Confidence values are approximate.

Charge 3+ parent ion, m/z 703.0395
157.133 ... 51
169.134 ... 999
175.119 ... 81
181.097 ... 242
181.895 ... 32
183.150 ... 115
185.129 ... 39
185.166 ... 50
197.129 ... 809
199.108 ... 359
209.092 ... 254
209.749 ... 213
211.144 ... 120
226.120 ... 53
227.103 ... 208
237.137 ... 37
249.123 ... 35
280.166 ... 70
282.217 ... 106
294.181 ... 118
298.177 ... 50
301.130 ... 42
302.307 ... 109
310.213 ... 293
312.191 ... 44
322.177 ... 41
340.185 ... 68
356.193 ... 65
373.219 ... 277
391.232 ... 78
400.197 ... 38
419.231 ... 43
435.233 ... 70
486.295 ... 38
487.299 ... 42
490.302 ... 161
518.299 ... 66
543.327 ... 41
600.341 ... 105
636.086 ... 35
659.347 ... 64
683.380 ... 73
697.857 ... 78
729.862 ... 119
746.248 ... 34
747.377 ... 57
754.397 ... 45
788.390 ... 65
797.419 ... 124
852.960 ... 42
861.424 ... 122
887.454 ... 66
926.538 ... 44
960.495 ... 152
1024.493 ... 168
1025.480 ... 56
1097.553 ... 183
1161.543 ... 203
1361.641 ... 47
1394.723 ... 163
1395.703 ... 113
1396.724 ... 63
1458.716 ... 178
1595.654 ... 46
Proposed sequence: EPIPVLPTVHYNM(ox)GGIPTR
Certainty: secure, 99%
Not ruled out: none found
Modified residues: oxidation on M13; Formula: C95H151N25O27S; Monoisotopic mass: 2106.0932 Da; Explained intensity: 46%; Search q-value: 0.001; Neutral mass: 2106.097 Da; Residues the ladder does not order: E1-P2, P4-L6, T8-V9, P17-T18
Ions assigned: 175.119 is y1 | 373.219 is y3 | 486.295 is y4 | 543.327 is y5 | 600.341 is y6 | 747.377 is y7 | 861.424 is y8 | 1024.493 is y9 | 1161.543 is y10 | 1361.641 is y12 | 1458.716 is y13 | 729.862 is y13²⁺ | 227.103 is b2 | 340.185 is b3 | 754.397 is b13²⁺ | 356.193 is y3-NH3 | 683.380 is y7-CH4SO | 960.495 is y9-CH4SO | 1097.553 is y10-CH4SO | 1394.723 is y13-CH4SO | 209.092 is b2-H2O | 322.177 is b3-H2O | 419.231 is b4-H2O | 518.299 is b5-H2O | 199.108 is a2 | 312.191 is a3 | 280.166 is int PTV-H2O | 298.177 is int PTV | 310.213 is int IPV | 400.197 is int VHY | 435.233 is int PTVH

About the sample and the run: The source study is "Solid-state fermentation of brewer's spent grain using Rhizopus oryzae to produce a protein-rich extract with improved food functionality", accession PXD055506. The study's record names Hordeum vulgare and Rhizopus arrhizus. Sample conditions: treatment: solid-state fermentation with Rhizopus oryzae; material: brewer's spent grain. Digest: trypsin. The peptide ions were fragmented by HCD; the mass spectrometer was Q Exactive HF.